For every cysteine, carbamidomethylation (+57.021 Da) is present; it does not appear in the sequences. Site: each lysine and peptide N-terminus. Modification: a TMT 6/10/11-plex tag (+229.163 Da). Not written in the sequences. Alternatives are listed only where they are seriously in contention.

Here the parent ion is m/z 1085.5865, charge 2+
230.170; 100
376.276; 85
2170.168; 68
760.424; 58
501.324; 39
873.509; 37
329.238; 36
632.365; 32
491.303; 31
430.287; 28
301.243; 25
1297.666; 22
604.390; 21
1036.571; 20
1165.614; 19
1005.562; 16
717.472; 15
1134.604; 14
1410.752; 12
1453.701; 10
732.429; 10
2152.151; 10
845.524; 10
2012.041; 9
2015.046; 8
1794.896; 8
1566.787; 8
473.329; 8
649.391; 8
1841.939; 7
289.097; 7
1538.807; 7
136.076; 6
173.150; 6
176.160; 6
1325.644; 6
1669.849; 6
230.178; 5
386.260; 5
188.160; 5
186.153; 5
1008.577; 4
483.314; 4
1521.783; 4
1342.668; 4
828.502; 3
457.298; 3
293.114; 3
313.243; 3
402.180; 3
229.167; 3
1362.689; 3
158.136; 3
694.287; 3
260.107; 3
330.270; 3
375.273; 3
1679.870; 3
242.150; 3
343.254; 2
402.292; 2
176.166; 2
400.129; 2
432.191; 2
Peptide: VTAMQLYECQLIDK, probability 99%
Calculated mass: 2169.1579 Da
Mass error: +0.2 ppm
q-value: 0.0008
Protein: Desmoplakin (DSP, P15924)
Residues whose order the peaks leave open: none
Assignments: 136.076: Y immonium, 230.170: intact tag, 242.150: internal-QL, 260.107: internal-MQ, 289.097: internal-CQ, 293.114: internal-YE, 301.243: a1, 329.238: b1, 376.276: y1, 402.180: internal-CQL, 402.292: a2, 430.287: b2, 432.191: internal-TAMQ, 473.329: a3, 483.314: b3-H2O, 491.303: y2, 501.324: b3, 604.390: y3, 632.365: b4, 717.472: y4, 732.429: a5, 760.424: b5, 828.502: y5-NH3, 845.524: y5, 873.509: b6, 1005.562: y6, 1008.577: a7, 1036.571: b7, 1134.604: y7, 1165.614: b8, 1297.666: y8, 1325.644: b9, 1410.752: y9, 1453.701: b10, 1521.783: y10-NH3, 1538.807: y10, 1566.787: b11, 1669.849: y11, 1679.870: b12, 1794.896: b13, 1841.939: y13, 2170.168: precursor

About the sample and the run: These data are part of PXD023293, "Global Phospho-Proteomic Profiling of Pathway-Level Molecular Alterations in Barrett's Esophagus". Source organism: Homo sapiens. Experimental condition: material: esophageal biopsy; multiplexed: Barrett's esophagus, paired adjacent normal and non-Barrett's control biopsies. Protein cleavage by trypsin. The data come from Q Exactive HF-X. Charge deconvolution was applied to those fragments whose charge was readable.